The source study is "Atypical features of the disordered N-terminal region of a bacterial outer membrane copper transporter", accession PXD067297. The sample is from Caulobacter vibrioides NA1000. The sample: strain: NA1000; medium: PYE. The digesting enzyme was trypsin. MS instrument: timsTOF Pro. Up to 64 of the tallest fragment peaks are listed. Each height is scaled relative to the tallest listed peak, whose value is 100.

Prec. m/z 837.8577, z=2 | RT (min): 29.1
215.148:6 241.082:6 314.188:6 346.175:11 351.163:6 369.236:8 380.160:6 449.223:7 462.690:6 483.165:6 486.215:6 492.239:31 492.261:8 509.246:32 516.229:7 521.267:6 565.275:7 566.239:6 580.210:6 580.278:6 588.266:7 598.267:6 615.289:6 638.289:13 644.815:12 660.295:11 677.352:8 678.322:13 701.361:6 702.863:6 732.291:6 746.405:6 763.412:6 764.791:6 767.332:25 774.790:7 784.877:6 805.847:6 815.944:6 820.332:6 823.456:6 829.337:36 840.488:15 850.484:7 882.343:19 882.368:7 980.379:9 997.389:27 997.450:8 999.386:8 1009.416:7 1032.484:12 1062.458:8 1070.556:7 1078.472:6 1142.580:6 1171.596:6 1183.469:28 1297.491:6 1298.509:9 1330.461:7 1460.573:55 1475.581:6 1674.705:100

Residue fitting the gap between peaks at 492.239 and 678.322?
The spacing comes out at 186.083. That corresponds to tryptophan (W), residue mass 186.079.

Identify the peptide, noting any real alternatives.
LTYNWDDEEYGGGR (prob. 99%)

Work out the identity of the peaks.
prec+ = 1674.705, y12+ = 1460.573, prec-NH3++ = 829.337, y5+ = 509.246, b4+ = 492.239, y10+ = 1183.469, y9+ = 997.389, y7+ = 767.332, y6+ = 638.289, b5+ = 678.322, y8+ = 882.368, y11+ = 1297.491